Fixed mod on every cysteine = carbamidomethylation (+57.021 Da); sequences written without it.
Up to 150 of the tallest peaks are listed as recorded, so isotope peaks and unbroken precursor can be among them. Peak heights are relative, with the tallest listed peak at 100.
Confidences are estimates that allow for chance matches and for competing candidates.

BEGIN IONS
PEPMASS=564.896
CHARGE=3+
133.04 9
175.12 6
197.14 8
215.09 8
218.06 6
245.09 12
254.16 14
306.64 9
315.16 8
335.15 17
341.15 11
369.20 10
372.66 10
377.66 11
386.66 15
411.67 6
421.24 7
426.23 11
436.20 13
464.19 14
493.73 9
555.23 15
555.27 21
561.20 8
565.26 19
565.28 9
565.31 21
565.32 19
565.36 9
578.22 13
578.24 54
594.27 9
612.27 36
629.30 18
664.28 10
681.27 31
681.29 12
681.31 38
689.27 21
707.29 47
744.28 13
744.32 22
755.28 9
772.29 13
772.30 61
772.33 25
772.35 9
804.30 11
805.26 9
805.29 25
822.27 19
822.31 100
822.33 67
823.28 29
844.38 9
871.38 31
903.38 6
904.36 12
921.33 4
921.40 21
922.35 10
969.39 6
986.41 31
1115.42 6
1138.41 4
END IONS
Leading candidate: RPDGEGCVDENECR (99%)
Modified residues: only the fixed ones | Monoisotopic mass: 1691.6628 Da | Bonds covered: 10 of 13 | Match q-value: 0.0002 | Species: Homo sapiens | Observed mass: 1691.666 Da | Stretches of unproven order: R1-P2, D3-E5
Peaks accounted for: 133.04 imm C(cam), 175.12 y1, 218.06 int GC, 254.16 b2, 306.64 b6++, 335.15 y2, 386.66 b7++, 436.20 b8++, 464.19 y3, 561.20 y4-NH3, 578.24 y4, 594.27 b6-H2O, 612.27 b6, 689.27 y5-H2O, 707.29 y5, 755.28 b7-NH3, 772.30 b7, 804.30 y6-H2O, 805.29 y6-NH3, 822.31 y6, 871.38 b8, 904.36 y7-NH3, 969.39 b9-NH3, 986.41 b9, 1115.42 b10, 1138.41 y9

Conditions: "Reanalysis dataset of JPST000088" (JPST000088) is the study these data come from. The sample derives from Homo sapiens. Digest: trypsin. Acquisition instrument: TripleTOF 5600.